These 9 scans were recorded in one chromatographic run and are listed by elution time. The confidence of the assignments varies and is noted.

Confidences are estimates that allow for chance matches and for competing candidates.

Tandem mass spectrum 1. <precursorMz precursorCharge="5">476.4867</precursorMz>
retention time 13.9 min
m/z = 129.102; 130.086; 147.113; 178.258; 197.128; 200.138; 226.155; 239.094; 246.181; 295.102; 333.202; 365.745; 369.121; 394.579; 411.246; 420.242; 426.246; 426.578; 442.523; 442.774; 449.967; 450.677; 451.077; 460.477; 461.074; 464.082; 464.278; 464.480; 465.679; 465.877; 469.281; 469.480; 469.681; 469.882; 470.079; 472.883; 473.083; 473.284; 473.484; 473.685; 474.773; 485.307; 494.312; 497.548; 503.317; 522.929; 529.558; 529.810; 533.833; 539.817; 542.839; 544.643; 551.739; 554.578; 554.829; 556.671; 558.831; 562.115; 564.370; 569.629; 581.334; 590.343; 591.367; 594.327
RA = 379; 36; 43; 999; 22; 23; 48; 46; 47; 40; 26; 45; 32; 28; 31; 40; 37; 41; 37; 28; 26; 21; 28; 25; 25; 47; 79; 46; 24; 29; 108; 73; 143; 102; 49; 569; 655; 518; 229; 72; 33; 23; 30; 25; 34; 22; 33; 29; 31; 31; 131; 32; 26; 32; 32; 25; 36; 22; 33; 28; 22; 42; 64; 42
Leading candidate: EPKKEVKKETPPKEVKKEVK
Confidence: fairly confident
Measured neutral mass: 2377.397 Da
Residues whose order the peaks leave open: P2-V6, K7-T10, K13-E14, V15-K16, K17-E18
Assigned peaks: 129.102 -> y1-18, 130.086 -> y1-17, 147.113 -> y1, 246.181 -> y2, 365.745 -> y6^2+, 394.579 -> y10^3+, 411.246 -> b7-18^2+, 450.677 -> y19^5+, 472.883 -> precursor-18^5+, 473.083 -> precursor-17^5+, 473.284 -> precursor-17^5+ 13C, 473.484 -> precursor-17^5+ 13C2, 473.685 -> precursor-17^5+ 13C3, 485.307 -> y4-18, 494.312 -> y8^2+, 503.317 -> y4, 533.833 -> y9-18^2+, 539.817 -> b9-18^2+, 542.839 -> y9^2+, 556.671 -> y14^3+, 590.343 -> b10-18^2+, 591.367 -> y10^2+, 594.327 -> b5-18

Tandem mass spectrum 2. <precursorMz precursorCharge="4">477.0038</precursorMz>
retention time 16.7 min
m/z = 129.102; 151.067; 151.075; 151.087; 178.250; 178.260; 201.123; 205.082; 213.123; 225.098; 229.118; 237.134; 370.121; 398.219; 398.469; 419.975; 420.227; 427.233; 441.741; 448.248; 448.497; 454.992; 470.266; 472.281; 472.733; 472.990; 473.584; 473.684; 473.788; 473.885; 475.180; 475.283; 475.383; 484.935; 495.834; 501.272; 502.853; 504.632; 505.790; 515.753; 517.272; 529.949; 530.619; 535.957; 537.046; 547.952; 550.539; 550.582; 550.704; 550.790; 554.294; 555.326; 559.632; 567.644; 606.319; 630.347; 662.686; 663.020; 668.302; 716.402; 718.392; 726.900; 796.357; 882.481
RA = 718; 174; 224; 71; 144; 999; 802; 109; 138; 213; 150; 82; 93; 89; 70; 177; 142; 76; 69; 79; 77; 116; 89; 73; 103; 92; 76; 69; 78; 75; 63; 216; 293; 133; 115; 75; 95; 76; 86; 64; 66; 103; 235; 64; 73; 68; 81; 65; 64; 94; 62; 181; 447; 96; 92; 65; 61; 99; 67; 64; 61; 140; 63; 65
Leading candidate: DLSHGSAQVKGHGKKVADA
Confidence: fairly confident
Measured neutral mass: 1903.986 Da
Residues whose order the peaks leave open: G5-A7, G11-A17, D18-A19
Assigned peaks: 201.123 -> a2, 205.082 -> y2, 229.118 -> b2, 398.219 -> y16^4+, 398.469 -> y16^4+ 13C, 419.975 -> y17^4+, 420.227 -> y17^4+ 13C, 441.741 -> y9^2+, 448.248 -> y18^4+, 448.497 -> y18^4+ 13C, 484.935 -> y15^3+, 505.790 -> y10^2+, 530.619 -> y16^3+, 555.326 -> y11^2+, 559.632 -> y17^3+, 567.644 -> b17^3+, 668.302 -> b7, 718.392 -> y15-17^2+, 726.900 -> y15^2+, 796.357 -> b8, 882.481 -> y9

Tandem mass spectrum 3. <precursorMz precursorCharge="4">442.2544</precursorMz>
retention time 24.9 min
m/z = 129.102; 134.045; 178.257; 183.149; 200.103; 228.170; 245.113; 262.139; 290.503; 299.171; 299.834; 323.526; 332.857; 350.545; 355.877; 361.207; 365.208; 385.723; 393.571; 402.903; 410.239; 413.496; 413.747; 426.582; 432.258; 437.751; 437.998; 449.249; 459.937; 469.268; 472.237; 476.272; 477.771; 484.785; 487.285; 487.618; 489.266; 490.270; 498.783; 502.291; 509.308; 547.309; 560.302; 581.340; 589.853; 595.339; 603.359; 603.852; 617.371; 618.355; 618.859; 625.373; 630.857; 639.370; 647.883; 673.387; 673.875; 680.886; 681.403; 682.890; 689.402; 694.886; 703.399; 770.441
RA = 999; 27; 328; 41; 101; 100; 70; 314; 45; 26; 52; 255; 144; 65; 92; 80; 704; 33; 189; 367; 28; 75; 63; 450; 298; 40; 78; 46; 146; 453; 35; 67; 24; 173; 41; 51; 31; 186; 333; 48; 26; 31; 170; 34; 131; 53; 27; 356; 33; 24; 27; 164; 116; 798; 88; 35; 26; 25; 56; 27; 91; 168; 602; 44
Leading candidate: RRHGRAYVPIAQVKD
Confidence: confident
Measured neutral mass: 1764.988 Da
Residues whose order the peaks leave open: R1-Y7
Assigned peaks: 134.045 -> y1, 200.103 -> AQ internal, 228.170 -> VK internal, 245.113 -> y2-17, 262.139 -> y2, 299.171 -> AQV internal, 299.834 -> b7^3+, 332.857 -> b8^3+, 361.207 -> y3, 365.208 -> b9^3+, 385.723 -> y7^2+, 402.903 -> b10^3+, 410.239 -> PIAQ internal, 426.582 -> b11^3+, 432.258 -> b3-18, 437.751 -> precursor-18^4+, 437.998 -> precursor-17^4+, 449.249 -> b7^2+, 469.268 -> b12^3+, 472.237 -> y4-17, 489.266 -> y4, 498.783 -> b8^2+, 502.291 -> b13^3+, 509.308 -> PIAQV internal, 547.309 -> b9^2+, 560.302 -> y5, 595.339 -> b10-17^2+, 603.852 -> b10^2+, 630.857 -> b11-17^2+, 639.370 -> b11^2+, 673.387 -> y6, 694.886 -> b12-17^2+, 703.399 -> b12^2+, 770.441 -> y7

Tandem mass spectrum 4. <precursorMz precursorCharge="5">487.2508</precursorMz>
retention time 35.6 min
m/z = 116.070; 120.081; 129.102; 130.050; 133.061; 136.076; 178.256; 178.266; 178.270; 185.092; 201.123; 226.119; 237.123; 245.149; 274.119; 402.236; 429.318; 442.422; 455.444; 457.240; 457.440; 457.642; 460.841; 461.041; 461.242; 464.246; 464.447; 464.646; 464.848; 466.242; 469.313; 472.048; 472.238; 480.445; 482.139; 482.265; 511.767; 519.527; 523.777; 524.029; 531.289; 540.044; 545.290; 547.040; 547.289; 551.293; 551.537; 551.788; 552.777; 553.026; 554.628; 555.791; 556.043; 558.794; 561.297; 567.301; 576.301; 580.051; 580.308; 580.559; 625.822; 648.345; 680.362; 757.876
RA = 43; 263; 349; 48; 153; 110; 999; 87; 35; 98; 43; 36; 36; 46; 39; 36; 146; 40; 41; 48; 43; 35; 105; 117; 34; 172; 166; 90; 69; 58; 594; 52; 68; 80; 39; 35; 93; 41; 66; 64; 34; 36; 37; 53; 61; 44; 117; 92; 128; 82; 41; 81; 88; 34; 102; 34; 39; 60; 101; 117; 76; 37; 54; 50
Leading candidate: DPQGRHVKTYEVSLREKEFN
Confidence: fairly confident
Measured neutral mass: 2431.218 Da
Residues whose order the peaks leave open: P2-K8, T9-Y10, S13-F19
Assigned peaks: 120.081 -> immonium F, 133.061 -> y1, 136.076 -> immonium Y, 185.092 -> a2, 464.246 -> y19^5+, 464.447 -> y19^5+ 13C, 464.646 -> y19^5+ 13C2, 464.848 -> y19^5+ 13C3, 511.767 -> y8^2+, 561.297 -> y9^2+, 625.822 -> y10^2+, 757.876 -> y12^2+

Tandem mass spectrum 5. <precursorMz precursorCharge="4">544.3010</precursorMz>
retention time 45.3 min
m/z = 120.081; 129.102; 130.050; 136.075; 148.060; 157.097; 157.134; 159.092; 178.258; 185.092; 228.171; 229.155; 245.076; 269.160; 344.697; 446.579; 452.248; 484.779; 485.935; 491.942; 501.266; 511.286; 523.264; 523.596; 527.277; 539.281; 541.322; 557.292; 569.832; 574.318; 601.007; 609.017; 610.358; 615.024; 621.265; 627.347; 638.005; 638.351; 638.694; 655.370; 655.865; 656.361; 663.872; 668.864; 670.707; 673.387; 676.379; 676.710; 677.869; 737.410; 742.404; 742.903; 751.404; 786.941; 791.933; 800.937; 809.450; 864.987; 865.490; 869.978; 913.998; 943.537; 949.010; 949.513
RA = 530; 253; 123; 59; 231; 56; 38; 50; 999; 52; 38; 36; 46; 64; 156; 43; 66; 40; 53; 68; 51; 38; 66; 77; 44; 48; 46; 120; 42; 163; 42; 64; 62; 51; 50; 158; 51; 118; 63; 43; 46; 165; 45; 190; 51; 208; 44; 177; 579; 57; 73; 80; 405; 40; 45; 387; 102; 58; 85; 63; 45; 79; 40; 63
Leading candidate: SPEEKRKIIGDTFVKIANE
Confidence: confident
Measured neutral mass: 2173.175 Da
Residues whose order the peaks leave open: S1-P2, E3-I8, I16-N18
Assigned peaks: 120.081 -> immonium F, 130.050 -> y1-18, 148.060 -> y1, 157.097 -> a2, 185.092 -> b2, 228.171 -> VK internal, 245.076 -> y2-17, 452.248 -> b12^3+, 484.779 -> b8^2+, 541.322 -> b9^2+, 557.292 -> y5-17, 569.832 -> b10^2+, 574.318 -> y5, 627.347 -> b11^2+, 655.370 -> y6-18, 656.361 -> y6-17, 668.864 -> b12-18^2+, 673.387 -> y6, 676.379 -> b18^3+, 677.869 -> b12^2+, 742.404 -> b13-18^2+, 742.903 -> b13-18^2+ 13C, 751.404 -> b13^2+, 791.933 -> b14-18^2+, 800.937 -> b14^2+, 864.987 -> b15^2+, 865.490 -> b15^2+ 13C

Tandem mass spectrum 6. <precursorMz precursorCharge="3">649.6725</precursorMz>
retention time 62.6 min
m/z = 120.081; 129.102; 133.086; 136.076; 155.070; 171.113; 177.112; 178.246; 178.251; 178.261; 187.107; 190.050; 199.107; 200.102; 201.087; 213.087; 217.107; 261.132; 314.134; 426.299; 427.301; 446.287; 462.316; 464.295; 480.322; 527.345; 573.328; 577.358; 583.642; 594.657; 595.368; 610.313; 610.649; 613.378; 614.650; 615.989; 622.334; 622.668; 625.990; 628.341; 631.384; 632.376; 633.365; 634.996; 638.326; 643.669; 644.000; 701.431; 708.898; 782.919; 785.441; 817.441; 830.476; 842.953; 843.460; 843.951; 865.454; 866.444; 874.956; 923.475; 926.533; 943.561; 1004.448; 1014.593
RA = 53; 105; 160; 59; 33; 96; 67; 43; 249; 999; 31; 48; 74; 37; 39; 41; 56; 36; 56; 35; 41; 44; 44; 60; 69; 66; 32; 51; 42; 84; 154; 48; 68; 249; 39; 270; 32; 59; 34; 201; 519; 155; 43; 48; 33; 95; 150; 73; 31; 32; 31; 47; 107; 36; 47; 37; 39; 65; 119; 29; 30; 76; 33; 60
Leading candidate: TPDAM(ox)KAAMALEKKLNQA
Confidence: tentative
Could also be: TPDAMKAAM(ox)ALEKKLNQA [tentative]
The peaks do not settle the modification site.
Measured neutral mass: 1945.996 Da
Assigned peaks (best match): 171.113 -> a2, 199.107 -> b2, 200.102 -> y2-18, 201.087 -> y2-17, 314.134 -> b3, 573.328 -> y5, 583.642 -> y16^3+, 615.989 -> y17^3+, 628.341 -> precursor-64^3+, 643.669 -> precursor-18^3+, 644.000 -> precursor-17^3+, 701.431 -> y6, 785.441 -> y15-64^2+, 817.441 -> y15^2+, 830.476 -> y7, 842.953 -> y16-64^2+, 843.460 -> y16-64^2+ 13C, 865.454 -> b16^2+, 866.444 -> y16-17^2+, 874.956 -> y16^2+, 923.475 -> y17^2+, 926.533 -> y8-17, 943.561 -> y8, 1004.448 -> b10, 1014.593 -> y9

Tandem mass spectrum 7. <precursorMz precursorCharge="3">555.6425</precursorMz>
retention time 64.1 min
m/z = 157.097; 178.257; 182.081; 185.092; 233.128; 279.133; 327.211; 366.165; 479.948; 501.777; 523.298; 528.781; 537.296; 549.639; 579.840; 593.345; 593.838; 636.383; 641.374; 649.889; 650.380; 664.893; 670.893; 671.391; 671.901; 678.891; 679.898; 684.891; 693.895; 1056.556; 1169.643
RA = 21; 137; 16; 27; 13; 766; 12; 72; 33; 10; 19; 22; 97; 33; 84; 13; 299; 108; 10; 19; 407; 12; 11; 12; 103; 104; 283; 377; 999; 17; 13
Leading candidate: SGPRRYTIAALLSPY
Confidence: fairly confident
Measured neutral mass: 1663.906 Da
Residues whose order the peaks leave open: S1-A9
Assigned peaks: 157.097 -> SP-28 internal, 182.081 -> y1, 185.092 -> SP internal, 279.133 -> y2, 366.165 -> y3, 501.777 -> b9^2+, 528.781 -> b10-17^2+, 537.296 -> b10^2+, 549.639 -> precursor-18^3+, 593.838 -> b11^2+, 641.374 -> b12-18^2+, 650.380 -> b12^2+, 684.891 -> b13-18^2+, 693.895 -> b13^2+, 1056.556 -> b10-17, 1169.643 -> b11-17

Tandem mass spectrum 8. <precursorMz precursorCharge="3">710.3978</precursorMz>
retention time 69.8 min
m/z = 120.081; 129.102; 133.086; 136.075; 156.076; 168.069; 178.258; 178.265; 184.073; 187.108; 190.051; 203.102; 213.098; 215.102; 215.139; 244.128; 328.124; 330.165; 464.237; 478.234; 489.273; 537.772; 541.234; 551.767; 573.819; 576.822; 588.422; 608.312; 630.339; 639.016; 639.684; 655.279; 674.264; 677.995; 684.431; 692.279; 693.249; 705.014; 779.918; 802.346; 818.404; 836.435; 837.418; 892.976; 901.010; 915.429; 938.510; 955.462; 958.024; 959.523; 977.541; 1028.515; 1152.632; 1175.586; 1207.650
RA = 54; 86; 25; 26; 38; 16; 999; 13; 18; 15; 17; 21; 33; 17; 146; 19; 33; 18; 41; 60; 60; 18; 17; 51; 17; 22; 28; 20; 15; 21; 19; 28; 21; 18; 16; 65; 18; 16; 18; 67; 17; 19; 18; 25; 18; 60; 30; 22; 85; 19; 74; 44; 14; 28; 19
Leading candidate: IRYTKLSDPANWLKIDPV
Confidence: fairly confident
Measured neutral mass: 2128.172 Da
Residues whose order the peaks leave open: I1-D8, P9-N11, K14-I15, P17-V18
Assigned peaks: 136.075 -> immonium Y, 215.139 -> y2, 330.165 -> y3, 489.273 -> b8^2+, 576.822 -> y10^2+, 630.339 -> b11^2+, 684.431 -> y6, 779.918 -> b13^2+, 958.024 -> b16^2+, 959.523 -> b8-18, 977.541 -> b8, 1152.632 -> y10
Probably co-isolated: VDDKVNFHFILFNNVDGH, charge 3, m/z 710.69; its peaks: 156.076 -> y1, 213.098 -> y2, 215.102 -> b2, 328.124 -> y3, 541.234 -> y5, 655.279 -> y6, 802.346 -> y7, 818.404 -> b7, 915.429 -> y8, 955.462 -> b8, 1028.515 -> y9, 1175.586 -> y10

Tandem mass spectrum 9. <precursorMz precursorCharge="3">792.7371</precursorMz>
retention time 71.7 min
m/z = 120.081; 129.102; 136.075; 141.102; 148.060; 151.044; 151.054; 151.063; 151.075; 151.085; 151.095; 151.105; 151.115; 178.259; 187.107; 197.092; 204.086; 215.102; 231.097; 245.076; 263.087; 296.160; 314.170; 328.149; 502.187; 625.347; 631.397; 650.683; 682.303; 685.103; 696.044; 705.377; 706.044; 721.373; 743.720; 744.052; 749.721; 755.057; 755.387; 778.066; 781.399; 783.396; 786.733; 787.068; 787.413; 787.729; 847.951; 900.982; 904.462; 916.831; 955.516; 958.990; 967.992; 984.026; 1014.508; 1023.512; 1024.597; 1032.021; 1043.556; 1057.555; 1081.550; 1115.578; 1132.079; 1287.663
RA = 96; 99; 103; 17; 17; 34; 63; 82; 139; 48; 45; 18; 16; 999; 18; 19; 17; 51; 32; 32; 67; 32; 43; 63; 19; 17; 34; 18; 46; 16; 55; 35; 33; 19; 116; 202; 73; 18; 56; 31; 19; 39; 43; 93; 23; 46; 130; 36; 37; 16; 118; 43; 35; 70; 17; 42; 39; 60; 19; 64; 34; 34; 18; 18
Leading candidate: (ac)-ATVQQLEGRWRLVDSKGFDE
Confidence: fairly confident
Measured neutral mass: 2375.189 Da
Residues whose order the peaks leave open: Q5-D14, S15-K16
Assigned peaks: 120.081 -> immonium F, 148.060 -> y1, 187.107 -> a2, 197.092 -> b2-18, 215.102 -> b2, 245.076 -> y2-18, 263.087 -> y2, 296.160 -> b3-18, 314.170 -> b3, 682.303 -> y6, 721.373 -> y18^3+, 755.057 -> y19^3+, 786.733 -> precursor-18^3+, 787.068 -> precursor-17^3+, 847.951 -> b14^2+, 955.516 -> b16^2+, 958.990 -> y16-18^2+, 967.992 -> y16^2+, 984.026 -> b17^2+, 1023.512 -> y17-17^2+, 1032.021 -> y17^2+, 1057.555 -> b18^2+, 1081.550 -> y18^2+, 1132.079 -> y19^2+

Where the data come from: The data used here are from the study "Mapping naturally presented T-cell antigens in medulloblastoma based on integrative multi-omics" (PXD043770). Material from Homo sapiens was analysed. Sample details: material: brain tumor tissue; clinical group: medulloblastoma; extract: HLA class II immunoprecipitation (Tü39 and L243). The spectra come from peptides that were not subjected to protease digestion. Recorded with HCD fragmentation (instrument: Orbitrap Fusion Lumos).